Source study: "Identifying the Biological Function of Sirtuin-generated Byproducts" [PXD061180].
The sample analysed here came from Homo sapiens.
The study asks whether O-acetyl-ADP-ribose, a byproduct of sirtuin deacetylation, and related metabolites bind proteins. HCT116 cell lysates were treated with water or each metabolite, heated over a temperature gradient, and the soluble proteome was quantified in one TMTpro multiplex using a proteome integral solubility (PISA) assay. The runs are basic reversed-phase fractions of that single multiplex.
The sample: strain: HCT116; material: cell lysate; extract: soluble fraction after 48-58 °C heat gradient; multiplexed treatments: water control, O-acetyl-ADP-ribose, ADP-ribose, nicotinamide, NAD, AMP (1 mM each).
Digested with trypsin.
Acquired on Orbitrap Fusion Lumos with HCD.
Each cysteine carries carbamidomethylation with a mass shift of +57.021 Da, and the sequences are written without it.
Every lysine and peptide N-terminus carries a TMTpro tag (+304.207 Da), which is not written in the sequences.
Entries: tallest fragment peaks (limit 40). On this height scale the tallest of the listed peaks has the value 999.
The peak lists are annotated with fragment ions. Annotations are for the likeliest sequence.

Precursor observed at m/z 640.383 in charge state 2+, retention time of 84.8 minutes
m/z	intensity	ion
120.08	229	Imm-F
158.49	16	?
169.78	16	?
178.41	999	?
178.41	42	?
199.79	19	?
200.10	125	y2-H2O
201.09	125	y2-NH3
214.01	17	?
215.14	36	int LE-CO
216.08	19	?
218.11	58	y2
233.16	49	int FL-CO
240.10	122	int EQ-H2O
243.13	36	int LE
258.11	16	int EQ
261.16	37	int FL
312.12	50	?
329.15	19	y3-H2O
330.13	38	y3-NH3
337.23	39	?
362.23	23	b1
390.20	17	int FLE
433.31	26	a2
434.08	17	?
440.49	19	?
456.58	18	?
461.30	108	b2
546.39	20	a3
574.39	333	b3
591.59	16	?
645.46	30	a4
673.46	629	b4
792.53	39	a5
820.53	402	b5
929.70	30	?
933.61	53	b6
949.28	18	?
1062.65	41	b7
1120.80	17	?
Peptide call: GVLVFLEQA
Confidence: 99%
Protein: Serine--tRNA ligase, cytoplasmic (SARS1, P49591)
Location: 198-206
Cleavage: one end was not made by the enzyme